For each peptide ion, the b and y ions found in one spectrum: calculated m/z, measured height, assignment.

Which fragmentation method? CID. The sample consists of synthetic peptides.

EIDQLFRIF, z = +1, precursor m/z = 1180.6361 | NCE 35
435.2714 [1%][y3] 582.3398 [4%][y4] 599.3035 [2%][b5] 695.4239 [3%][y5] 746.3719 [3%][b6]
823.4825 [100%][y6] 902.4730 [38%][b7] 938.5094 [3%][y7] 1015.5571 [30%][b8] 1051.5935 [19%][y8]

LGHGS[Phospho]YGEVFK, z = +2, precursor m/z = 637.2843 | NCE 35
290.1605 [5%][y5++] 294.1812 [8%][y2] 308.1717 [7%][b3] 365.1932 [2%][b4] 371.6921 [1%][y6++]
376.6418 [28%][b7++] 393.2496 [8%][y3] 441.1631 [2%][b8++] 483.7021 [1%][y8++] 490.6973 [40%][b9++]
522.2922 [3%][y4] 532.1915 [9%][b5] 552.2315 [100%][y9++] 564.2315 [4%][b10++] 579.3137 [46%][y5]
580.7422 [62%][y10++] 695.2549 [2%][b6] 742.3770 [11%][y6] 752.2763 [2%][b7] 881.3189 [6%][b8]
909.3754 [4%][y7] 966.3969 [8%][y8] 980.3873 [9%][b9] 1127.4558 [9%][b10]

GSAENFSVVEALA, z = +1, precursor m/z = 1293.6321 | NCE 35
606.2518 [2%][b6] 792.3522 [5%][b8] 891.4207 [9%][b9] 1020.4633 [11%][b10] 1091.5004 [35%][b11]
1204.5845 [100%][b12]

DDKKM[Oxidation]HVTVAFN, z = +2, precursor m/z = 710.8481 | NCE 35
280.1292 [7%][y2] 351.1663 [7%][y3] 450.2347 [4%][y4] 467.7262 [8%][y8++] 486.2344 [2%][b8++]
487.2511 [2%][b4] 531.7737 [1%][y9++] 535.7686 [18%][b9++] 551.2824 [10%][y5] 571.2872 [32%][b10++]
595.8212 [62%][y10++] 634.2865 [7%][b5] 644.8214 [100%][b11++] 650.3508 [2%][y6] 653.3347 [31%][y11++]
771.3454 [7%][b6] 787.4097 [6%][y7] 870.4138 [25%][b7] 934.4451 [4%][y8] 971.4615 [6%][b8]
1062.5400 [4%][y9] 1070.5299 [15%][b9] 1141.5670 [8%][b10]

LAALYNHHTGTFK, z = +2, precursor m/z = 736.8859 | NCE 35
256.1656 [18%][b3] 294.1812 [9%][y2] 369.2496 [9%][b4] 392.2110 [1%][b7++] 395.2289 [8%][y3]
414.2116 [4%][y7++] 452.2504 [18%][y4] 471.2330 [5%][y8++] 511.2643 [4%][b9++] 532.3130 [11%][b5]
539.7751 [3%][b10++] 552.7647 [15%][y9++] 553.2980 [46%][y5] 590.2989 [14%][b11++] 609.3067 [53%][y10++]
644.8253 [100%][y11++] 646.3559 [16%][b6] 663.8331 [33%][b12++] 680.3439 [44%][y12++] 690.3569 [57%][y6]
783.4148 [37%][b7] 827.4158 [43%][y7] 920.4737 [41%][b8] 941.4588 [74%][y8] 1021.5214 [22%][b9]
1078.5428 [7%][b10] 1104.5221 [86%][y9] 1179.5906 [6%][b11] 1217.6062 [10%][y10] 1288.6433 [10%][y11]
1326.6589 [9%][b12]

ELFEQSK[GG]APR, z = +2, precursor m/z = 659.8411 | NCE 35
243.1339 [8%][b2] 272.1717 [71%][y2] 343.2088 [67%][y3] 390.2024 [6%][b3] 400.7223 [4%][y6++]
465.2436 [11%][y7++] 488.7404 [2%][b7++] 519.2449 [11%][b4] 524.2589 [2%][b8++] 538.7778 [100%][y8++]
572.7853 [3%][b9++] 585.3467 [35%][y4] 595.3198 [11%][y9++] 647.3035 [17%][b5] 672.3787 [88%][y5]
734.3356 [9%][b6] 800.4373 [50%][y6] 929.4799 [40%][y7] 976.4734 [25%][b7] 1047.5105 [44%][b8]
1076.5483 [16%][y8] 1144.5634 [4%][b9]

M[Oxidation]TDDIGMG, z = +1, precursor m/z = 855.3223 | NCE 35
249.0903 [1%][b2] 364.1173 [3%][b3] 377.1853 [1%][y4] 479.1442 [30%][b4] 492.2122 [2%][y5]
592.2283 [71%][b5] 607.2392 [4%][y6] 649.2498 [27%][b6] 708.2869 [2%][y7] 780.2903 [100%][b7]

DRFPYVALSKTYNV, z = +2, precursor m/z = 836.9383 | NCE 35
272.1353 [4%][b2] 395.1925 [2%][y3] 419.2037 [4%][b3] 425.2163 [2%][b7++] 481.7584 [3%][b8++]
496.2402 [4%][y4] 516.2565 [3%][b4] 525.2744 [2%][b9++] 579.3137 [1%][y10++] 589.3218 [5%][b10++]
624.3351 [11%][y5] 627.8401 [2%][y11++] 639.8457 [20%][b11++] 679.3198 [16%][b5] 701.3743 [6%][y12++]
711.3672 [25%][y6] 721.3774 [20%][b12++] 778.3882 [100%][b6] 779.4248 [81%][y13++] 824.4512 [9%][y7]
849.4254 [29%][b7] 895.4883 [13%][y8] 962.5094 [84%][b8] 994.5568 [6%][y9] 1049.5415 [30%][b9]
1157.6201 [1%][y10] 1177.6365 [40%][b10] 1254.6729 [6%][y11] 1278.6841 [7%][b11] 1401.7413 [2%][y12]
1441.7474 [2%][b12]